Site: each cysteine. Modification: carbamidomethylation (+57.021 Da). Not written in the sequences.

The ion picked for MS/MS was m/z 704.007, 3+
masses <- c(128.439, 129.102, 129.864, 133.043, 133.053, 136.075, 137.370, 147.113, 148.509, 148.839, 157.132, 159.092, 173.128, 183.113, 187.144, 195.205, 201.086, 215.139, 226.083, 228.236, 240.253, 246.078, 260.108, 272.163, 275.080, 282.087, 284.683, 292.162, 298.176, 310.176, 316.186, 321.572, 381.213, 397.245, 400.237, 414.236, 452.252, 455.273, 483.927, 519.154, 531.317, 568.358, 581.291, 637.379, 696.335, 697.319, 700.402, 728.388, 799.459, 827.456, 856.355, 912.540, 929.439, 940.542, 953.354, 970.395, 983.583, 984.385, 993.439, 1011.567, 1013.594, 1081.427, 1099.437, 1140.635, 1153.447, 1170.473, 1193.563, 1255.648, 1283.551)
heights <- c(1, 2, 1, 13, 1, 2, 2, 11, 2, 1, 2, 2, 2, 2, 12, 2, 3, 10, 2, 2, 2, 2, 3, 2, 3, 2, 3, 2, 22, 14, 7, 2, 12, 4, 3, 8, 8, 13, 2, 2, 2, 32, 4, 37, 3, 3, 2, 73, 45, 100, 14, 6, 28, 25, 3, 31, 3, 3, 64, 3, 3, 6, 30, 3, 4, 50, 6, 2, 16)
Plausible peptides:
#1 RQAVLCVLAENCDEAAYK, almost certain
Elemental formula: C88H144N26O30S2
Matched intensity: 68%
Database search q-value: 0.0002
Measured neutral mass: 2108.999 Da
Peak assignments: 147.113 = y1; 310.176 = y2; 381.213 = y3; 452.252 = y4; 581.291 = y5; 856.355 = y7; 970.395 = y8; 1099.437 = y9; 1170.473 = y10; 1283.551 = y11; 455.273 = b4; 568.358 = b5; 284.683 = b5(2+); 728.388 = b6; 827.456 = b7; 414.236 = b7(2+); 940.542 = b8; 1011.567 = b9; 129.102 = y1-18; 1081.427 = y9-18; 1153.447 = y10-17; 799.459 = a7; 912.540 = a8; 983.583 = a9; 201.086 = internal AE; 260.108 = internal CV; 275.080 = internal NC; 519.154 = internal ENCD; 133.043 = immonium C(cam); 136.075 = immonium Y

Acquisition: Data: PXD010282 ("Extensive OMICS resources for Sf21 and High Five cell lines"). Species in the dataset: Spodoptera frugiperda and Trichoplusia ni. Conditions of this sample: strain: High Five; material: cells; extract: tryptic peptides, high pH reversed-phase prefractionated; method: MaxQuant Andromeda peak list, HCD FTMS. Digestion of the proteins employed trypsin. Note that fragments of known charge are reported as if singly charged.